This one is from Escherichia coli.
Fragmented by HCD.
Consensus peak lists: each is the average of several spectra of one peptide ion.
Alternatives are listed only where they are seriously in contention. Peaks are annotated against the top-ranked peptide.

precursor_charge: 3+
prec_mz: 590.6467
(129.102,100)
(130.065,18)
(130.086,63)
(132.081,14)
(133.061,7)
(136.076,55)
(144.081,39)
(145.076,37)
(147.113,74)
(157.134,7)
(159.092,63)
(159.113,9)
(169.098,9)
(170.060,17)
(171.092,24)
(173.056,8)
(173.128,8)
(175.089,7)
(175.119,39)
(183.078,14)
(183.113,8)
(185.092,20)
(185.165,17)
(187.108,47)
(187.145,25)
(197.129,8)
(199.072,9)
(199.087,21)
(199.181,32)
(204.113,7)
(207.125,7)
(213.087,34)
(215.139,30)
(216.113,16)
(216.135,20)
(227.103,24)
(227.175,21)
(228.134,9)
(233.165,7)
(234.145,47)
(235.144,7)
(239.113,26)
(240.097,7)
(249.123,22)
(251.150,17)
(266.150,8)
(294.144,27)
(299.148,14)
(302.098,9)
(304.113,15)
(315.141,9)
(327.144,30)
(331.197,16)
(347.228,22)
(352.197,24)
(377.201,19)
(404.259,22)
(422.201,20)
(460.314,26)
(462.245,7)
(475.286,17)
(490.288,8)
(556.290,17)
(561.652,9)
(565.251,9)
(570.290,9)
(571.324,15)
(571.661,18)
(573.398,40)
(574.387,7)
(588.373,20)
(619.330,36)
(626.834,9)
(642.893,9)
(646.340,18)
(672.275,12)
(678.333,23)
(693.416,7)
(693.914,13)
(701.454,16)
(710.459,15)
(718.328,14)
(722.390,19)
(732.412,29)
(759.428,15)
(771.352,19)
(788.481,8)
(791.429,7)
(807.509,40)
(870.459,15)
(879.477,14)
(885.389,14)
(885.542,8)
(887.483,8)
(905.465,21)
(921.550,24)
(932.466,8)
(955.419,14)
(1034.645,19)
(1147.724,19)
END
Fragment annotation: 147.113 -> y1; 475.286 -> y4; 588.373 -> y5; 701.454 -> y6; 788.481 -> y7; 885.542 -> y8; 672.275 -> b5; 771.352 -> b6; 885.389 -> b7; 129.102 -> y1-H2O; 130.086 -> y1-NH3; 136.076 -> Imm-Y
Candidate sequences:
- KYGC[Carbamidomethyl]YVNPSLISQLK - secure
Modifications: carbamidomethylation on C4; Bond coverage: 8 of 14; From protein: L-fucose operon activator (fucR, P0ACK8)